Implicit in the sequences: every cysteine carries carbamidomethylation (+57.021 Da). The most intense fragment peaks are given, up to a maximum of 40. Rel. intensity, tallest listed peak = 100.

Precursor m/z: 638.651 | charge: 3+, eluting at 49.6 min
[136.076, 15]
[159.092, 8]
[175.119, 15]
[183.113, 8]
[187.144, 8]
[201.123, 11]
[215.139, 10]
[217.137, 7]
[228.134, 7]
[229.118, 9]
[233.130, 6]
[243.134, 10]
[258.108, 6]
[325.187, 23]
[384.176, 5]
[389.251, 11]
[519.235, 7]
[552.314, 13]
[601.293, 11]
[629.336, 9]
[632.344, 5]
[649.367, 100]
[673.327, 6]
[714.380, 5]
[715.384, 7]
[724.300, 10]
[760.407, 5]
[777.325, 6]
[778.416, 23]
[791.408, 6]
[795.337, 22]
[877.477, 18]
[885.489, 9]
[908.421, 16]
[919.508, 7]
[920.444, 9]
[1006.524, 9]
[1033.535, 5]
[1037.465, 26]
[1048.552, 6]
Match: AN[Deamidated]GNHQTALEVEPYTIR
P(correct): 85%
Also possible: ANGN[Deamidated]HQTALEVEPYTIR (10%)
The doubt is over which residue is modified.
PTMs: deamidation on N2 | Bond coverage: 9 of 16
Annotated peaks for the leading candidate:
136.076,Y immonium
175.119,y1
187.144,int(TI-CO)
201.123,int(EV-CO)
215.139,int(TI)
229.118,int(EV)
243.134,int(LE)
325.187,y5 2+
389.251,y3
519.235,b10 2+
552.314,y4
632.344,y5-NH3
649.367,y5
724.300,b7
760.407,y6-H2O
777.325,b8-H2O
778.416,y6
795.337,b8
877.477,y7
908.421,b9
1006.524,y8
1037.465,b10

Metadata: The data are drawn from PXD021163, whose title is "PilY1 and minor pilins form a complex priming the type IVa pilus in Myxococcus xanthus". Derived from Myxococcus xanthus DK 1622. Conditions of this sample: strain: DK1622 derivative. The sample was digested using trypsin. Acquisition instrument: Q Exactive.